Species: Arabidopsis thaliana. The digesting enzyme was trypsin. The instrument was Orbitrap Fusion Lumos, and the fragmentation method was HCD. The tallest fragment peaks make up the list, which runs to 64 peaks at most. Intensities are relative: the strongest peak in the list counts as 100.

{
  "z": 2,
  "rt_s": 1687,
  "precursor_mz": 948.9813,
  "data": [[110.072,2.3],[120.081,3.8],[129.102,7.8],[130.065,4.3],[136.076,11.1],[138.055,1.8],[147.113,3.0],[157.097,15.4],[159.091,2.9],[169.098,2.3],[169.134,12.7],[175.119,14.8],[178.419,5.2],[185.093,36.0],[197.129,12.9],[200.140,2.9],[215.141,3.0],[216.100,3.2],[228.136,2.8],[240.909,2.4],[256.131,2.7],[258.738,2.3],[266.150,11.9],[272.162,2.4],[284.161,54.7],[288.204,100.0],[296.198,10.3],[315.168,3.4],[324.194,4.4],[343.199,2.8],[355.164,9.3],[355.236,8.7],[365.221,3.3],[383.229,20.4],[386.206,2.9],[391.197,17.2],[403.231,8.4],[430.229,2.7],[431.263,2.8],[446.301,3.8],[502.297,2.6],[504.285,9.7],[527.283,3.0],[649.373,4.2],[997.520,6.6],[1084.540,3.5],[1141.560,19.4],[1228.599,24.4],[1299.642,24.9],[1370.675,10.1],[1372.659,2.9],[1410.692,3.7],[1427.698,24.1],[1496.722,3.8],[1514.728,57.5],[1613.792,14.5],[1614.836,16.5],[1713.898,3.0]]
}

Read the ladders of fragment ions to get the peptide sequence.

Precursor (2+) at m/z 948.9813: neutral mass 1895.948 Da.

Beginning at water plus a proton (19.018), read the y ions from the C-terminus:
y1 175.119: +156.101 = R
y2 288.204: +113.085 = L/I
y3 403.231: +115.027 = D
y4 502.297: +99.066 = V
y5 649.373: +147.076 = F
y? 997.520: +348.147 = a stretch of undetermined residues
y? 1084.540: +87.020 = S
y? 1141.560: +57.020 = G
y? 1228.599: +87.039 = S
y? 1299.642: +71.043 = A
y? 1370.675: +71.033 = A
y? 1427.698: +57.023 = G
y? 1514.728: +87.030 = S
y? 1613.792: +99.064 = V
Taking the last y ion from MH+ leaves 283.16 = a stretch of undetermined residues

In the b series, reading runs from the N-terminus and begins at a proton (1.007):
b2 185.093: +184.086 = possibly P + S (order not shown)
b3 284.161: +99.068 = V
b4 383.229: +99.068 = V
b6 527.283: +144.054 = possibly G + S (order not shown)

Together the steps give {184.086}VVSGAASGS{348.147}FVDLR, with each open stretch written as its mass. Mass does not tell L from I, so L stands for either.

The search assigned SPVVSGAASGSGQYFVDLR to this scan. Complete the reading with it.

184.086: SP, 184.085 by calculation
348.147: GQY, 348.143 by calculation
Its calculated mass is 1895.938 Da, and the precursor gives 1895.948.

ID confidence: secure, 99%
Fragment matches: y2 288.20; y15 1514.73; b3 284.16; b2 185.09; y12 1299.64; y11 1228.60; y14 1427.70; b4 383.23; y10 1141.56; a2 157.10; y1 175.12; y16 1613.79; internal PV 197.13; internal PV-28 169.13; b3-18 266.15; Y immonium 136.08; internal PVV 296.20; y13 1370.68; a4 355.24; y3 403.23; y8 997.52; y5 649.37; F immonium 120.08; y15-18 1496.72; y9 1084.54; internal VSGA 315.17; b4-18 365.22; internal SGA 216.10; b6 527.28; y3-17 386.21; internal VVSG 343.20; y4 502.30